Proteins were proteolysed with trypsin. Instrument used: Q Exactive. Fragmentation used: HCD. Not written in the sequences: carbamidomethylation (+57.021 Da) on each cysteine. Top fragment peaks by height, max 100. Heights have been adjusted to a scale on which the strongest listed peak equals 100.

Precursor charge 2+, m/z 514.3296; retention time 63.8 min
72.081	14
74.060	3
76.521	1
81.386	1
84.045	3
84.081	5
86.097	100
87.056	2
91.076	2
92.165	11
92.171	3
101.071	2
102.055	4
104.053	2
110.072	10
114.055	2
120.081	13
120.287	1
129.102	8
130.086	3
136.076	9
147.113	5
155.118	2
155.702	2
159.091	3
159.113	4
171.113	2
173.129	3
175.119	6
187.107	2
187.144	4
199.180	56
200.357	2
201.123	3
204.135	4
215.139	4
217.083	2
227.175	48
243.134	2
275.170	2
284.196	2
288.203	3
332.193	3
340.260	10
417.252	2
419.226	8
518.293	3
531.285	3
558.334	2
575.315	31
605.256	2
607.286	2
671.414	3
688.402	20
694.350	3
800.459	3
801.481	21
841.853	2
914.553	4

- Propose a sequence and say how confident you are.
  LLLIGVSGAGK
Estimated probability: 0.99

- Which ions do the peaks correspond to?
  86.097	imm L/I
199.180	a2
227.175	b2
575.315	y7
801.481	y9
688.402	y8
72.081	imm V
340.260	b3
419.226	y5
129.102	y1-18
84.081	imm K-17
147.113	y1
204.135	y2
332.193	y4
130.086	y1-17
518.293	y6
171.113	int IG
187.107	y2-17
275.170	y3
284.196	int LIG

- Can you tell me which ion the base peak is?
  At m/z 86.097 the ion is imm L/I, which denotes the immonium ion of leucine or isoleucine.